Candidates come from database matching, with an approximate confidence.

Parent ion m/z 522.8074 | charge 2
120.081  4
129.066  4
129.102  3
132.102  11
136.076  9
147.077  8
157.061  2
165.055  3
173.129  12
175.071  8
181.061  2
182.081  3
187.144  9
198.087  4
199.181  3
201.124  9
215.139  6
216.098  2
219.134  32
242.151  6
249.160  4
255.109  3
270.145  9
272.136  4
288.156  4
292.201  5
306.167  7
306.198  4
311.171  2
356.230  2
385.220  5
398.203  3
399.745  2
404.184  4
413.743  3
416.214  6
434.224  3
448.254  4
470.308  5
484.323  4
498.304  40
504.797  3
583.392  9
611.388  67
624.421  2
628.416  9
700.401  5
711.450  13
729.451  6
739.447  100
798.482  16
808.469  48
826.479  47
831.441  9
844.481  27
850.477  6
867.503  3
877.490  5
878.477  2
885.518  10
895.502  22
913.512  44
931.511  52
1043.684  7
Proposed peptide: DRLLLQSSL, probability 0.99
PTMs: none | Bonds covered: 7 of 8 | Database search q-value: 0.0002 | Protein: E3 ubiquitin-protein ligase RNF14 (RNF14, Q9UBS8)
Peak identities: 132.102 is y1 | 147.077 is int SS-CO | 157.061 is int SS-H2O | 175.071 is int SS | 198.087 is int QS-H2O | 201.124 is y2-H2O | 216.098 is int QS | 219.134 is y2 | 242.151 is int LQ | 255.109 is b2-NH3 | 272.136 is b2 | 288.156 is y3-H2O | 306.167 is y3 | 306.198 is b5++ | 385.220 is b3 | 413.743 is b7++ | 416.214 is y4-H2O | 434.224 is y4 | 448.254 is b8-H2O++ | 470.308 is a4 | 498.304 is b4 | 583.392 is a5 | 611.388 is b5 | 711.450 is a6 | 739.447 is b6 | 798.482 is a7 | 808.469 is b7-H2O | 826.479 is b7 | 885.518 is a8 | 895.502 is b8-H2O | 913.512 is b8

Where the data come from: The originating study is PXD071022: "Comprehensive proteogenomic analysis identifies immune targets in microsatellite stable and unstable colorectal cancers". Material from Homo sapiens was analysed. Recorded for this sample: material: primary tumor tissue (colon); clinical group: colorectal adenocarcinoma; extract: HLA class I peptides (W6/32 immunoprecipitation). Data were acquired on peptides that had not been treated with a protease. The spectra were recorded on Orbitrap Ascend.